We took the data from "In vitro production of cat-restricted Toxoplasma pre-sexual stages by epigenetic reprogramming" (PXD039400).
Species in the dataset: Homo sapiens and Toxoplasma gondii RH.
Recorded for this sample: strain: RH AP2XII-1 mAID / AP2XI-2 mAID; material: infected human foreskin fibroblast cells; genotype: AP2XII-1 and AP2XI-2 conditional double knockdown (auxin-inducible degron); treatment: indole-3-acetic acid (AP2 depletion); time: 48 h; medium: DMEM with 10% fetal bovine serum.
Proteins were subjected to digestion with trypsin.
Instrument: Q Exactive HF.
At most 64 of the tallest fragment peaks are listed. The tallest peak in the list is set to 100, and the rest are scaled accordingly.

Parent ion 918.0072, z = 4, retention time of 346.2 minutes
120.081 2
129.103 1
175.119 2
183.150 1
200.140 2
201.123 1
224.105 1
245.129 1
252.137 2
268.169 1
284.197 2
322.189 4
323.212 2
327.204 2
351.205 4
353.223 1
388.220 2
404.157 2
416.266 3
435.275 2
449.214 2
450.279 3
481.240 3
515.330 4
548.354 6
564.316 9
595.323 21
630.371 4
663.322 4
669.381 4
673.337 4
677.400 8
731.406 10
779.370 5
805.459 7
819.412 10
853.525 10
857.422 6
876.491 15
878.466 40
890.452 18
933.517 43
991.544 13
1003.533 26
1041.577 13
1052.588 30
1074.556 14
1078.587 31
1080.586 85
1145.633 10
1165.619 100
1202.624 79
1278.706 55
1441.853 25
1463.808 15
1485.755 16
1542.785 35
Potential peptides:
1. LAHLIQEAGFPPGVVNILSGLGPSVGAALASHPHVDK: 0.90
Molecular formula: C167H266N46O47
Mass error: +4.3 ppm
Backbone bonds with an ion: 15 of 36
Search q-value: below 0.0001
Precursor neutral mass: 3668.000 Da
Residues whose order the peaks leave open: L1-H3, Q6-E7, P11-L21, P23-V25, G26-A27, S31-H32, P33-K37
Peak annotations:
- imm F, 120.081
- y1-H2O, 129.103
- internal LS, 201.123
- internal FP, 245.129
- internal PPG, 252.137
- b3, 322.189
- internal VNI, 327.204
- internal PPGV, 351.205
- b4, 435.275
- internal PHVD, 449.214
- y4-NH3, 481.240
- b5, 548.354
- internal PPGVVN, 564.316
- y5, 595.323
- b7, 805.459
- y7, 819.412
- b8, 876.491
- y8, 890.452
- b9, 933.517
- y9, 1003.533
- a10, 1052.588
- y10, 1074.556
- b10, 1080.586
- y12, 1202.624
- y15, 1485.755
- y16, 1542.785